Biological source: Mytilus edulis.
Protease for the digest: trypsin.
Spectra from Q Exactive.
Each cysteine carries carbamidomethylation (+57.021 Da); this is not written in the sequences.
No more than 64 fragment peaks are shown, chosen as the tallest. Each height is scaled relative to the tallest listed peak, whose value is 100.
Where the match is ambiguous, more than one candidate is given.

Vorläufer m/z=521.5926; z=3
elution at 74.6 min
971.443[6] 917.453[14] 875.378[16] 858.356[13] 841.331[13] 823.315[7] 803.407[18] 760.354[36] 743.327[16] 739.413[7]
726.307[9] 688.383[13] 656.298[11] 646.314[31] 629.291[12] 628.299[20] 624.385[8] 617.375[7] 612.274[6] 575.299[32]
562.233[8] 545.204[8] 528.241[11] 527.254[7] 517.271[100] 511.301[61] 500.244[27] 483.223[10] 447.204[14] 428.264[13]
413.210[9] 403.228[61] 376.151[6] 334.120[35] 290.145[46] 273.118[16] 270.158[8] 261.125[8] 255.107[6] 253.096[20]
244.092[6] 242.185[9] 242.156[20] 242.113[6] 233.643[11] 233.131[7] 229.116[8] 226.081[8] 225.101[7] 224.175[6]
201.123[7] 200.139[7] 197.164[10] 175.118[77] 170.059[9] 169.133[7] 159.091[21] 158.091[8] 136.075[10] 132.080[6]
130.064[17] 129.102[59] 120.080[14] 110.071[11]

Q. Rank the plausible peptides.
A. KIWM(+15.99)LDNENLDR, probability 0.99

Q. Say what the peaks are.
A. 158.091: y1-NH3; 159.091: imm. W; 175.118: y1; 201.123: int(LD-CO); 224.175: b2-H2O; 226.081: int(NE-H2O); 229.116: int(LD); 233.131: int(M(+15.99)L-CO); 242.185: b2; 244.092: int(NE); 261.125: int(M(+15.99)L); 273.118: y2-NH3; 290.145: y2; 334.120: int(WM(+15.99)); 376.151: int(M(+15.99)LD); 403.228: y3; 428.264: b3; 447.204: int(IWM(+15.99)); 500.244: y4-NH3; 511.301: b4-CH4SO; 517.271: y4; 562.233: int(WM(+15.99)LD); 575.299: b4; 624.385: b5-CH4SO; 628.299: y5-H2O; 629.291: y5-NH3; 646.314: y5; 688.383: b5; 739.413: b6-CH4SO; 743.327: y6-NH3; 760.354: y6; 803.407: b6; 858.356: y7-NH3; 875.378: y7; 917.453: b7; 971.443: y8-NH3

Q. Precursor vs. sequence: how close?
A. Using the theoretical m/z of 521.5926, one obtains an error of +0.1 ppm.

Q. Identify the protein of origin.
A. SLC3A1 (MEDL_48134, A0A8S3TWK2), residues 457 to 468; it is shared, with other genes numbering 1.

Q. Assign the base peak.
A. The peak at m/z 517.271 is y4: the last 4 residues (NLDR), charge 1+.

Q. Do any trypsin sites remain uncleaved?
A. 1 missed: after K1.